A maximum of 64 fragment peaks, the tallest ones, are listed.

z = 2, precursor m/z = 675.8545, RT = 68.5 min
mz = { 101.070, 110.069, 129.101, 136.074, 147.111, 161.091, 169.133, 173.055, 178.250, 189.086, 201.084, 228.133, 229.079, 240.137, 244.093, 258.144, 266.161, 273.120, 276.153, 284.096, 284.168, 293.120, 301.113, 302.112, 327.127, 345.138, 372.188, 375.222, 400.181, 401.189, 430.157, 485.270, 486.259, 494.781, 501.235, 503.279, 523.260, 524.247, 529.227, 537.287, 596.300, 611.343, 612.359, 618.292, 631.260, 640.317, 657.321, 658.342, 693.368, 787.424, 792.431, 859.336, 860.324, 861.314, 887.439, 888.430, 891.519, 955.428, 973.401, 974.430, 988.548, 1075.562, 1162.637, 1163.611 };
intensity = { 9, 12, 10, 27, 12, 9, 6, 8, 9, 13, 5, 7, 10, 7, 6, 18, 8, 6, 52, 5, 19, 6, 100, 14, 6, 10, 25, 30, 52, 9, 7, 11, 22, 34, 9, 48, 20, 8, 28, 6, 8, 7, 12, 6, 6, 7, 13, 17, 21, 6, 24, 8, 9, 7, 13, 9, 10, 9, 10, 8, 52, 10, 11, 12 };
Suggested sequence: TSSSPVVK[+42.0106]SFNR (fairly confident)
Chemical formula: C58H95N17O20
Calculated monoisotopic mass: 1349.6939 Da
Precursor error: +0.4 ppm
Intensity explained: 23%
Bond coverage: 6 of 11
Precursor neutral mass: 1349.694 Da
Identified fragments: 988.548: y8; 494.781: y8^2; 792.431: y6; 693.368: y5; 523.260: y4; 658.342: b7; 189.086: b2; 1162.637: y10; 345.138: b4-H2O; 891.519: y7; 161.091: a2; 640.317: b7-H2O

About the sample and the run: The proteins had been digested by trypsin. How were the ions fragmented? By HCD.